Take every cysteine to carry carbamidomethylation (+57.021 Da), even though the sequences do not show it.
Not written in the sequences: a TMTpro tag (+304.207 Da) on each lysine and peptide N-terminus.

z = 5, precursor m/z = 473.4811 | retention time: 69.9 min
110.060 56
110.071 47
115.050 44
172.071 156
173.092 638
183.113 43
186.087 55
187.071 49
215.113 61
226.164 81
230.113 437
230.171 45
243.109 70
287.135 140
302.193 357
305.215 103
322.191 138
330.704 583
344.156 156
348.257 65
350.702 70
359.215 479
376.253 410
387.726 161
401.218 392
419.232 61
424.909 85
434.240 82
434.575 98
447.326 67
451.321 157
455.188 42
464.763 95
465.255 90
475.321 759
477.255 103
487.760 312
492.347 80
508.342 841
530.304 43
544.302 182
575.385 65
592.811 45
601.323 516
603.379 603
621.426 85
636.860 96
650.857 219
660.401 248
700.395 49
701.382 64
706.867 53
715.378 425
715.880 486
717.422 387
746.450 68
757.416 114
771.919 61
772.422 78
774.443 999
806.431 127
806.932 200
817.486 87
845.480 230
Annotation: 451.321: y1, 226.164: y1++, 508.342: y2, 621.426: y3, 419.232: b4++, 487.760: b5++, 544.302: b6++, 601.323: b7++, 401.218: b7+++, 650.857: b8++, 434.240: b8+++, 715.378: b9++, 477.255: b9+++, 771.919: b10++, 592.811: b7-NH3++, 706.867: b9-NH3++, 806.431: b11-H2O++, 110.071: imm. H, 305.215: tag ion, 434.575: b8+++ M+1, 715.880: b9++ M+1, 772.422: b10++ M+1, 806.932: b11-H2O++ M+1
Best match: RDFNHINVELSLLGK (0.99)
Calculated monoisotopic mass: 2362.3618 Da; Precursor mass error: +3.1 ppm; Share of listed intensity explained: 36%; Cleavages seen: 10 of 14; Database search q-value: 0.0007; Protein's organism: Homo sapiens; Observed mass: 2362.369 Da; Order not fixed by the main ion series: R1-N4, S11-L12

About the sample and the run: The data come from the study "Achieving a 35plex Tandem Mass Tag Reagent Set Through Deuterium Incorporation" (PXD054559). Species sampled: Homo sapiens. Digested with trypsin. For these spectra the fragmentation method was HCD.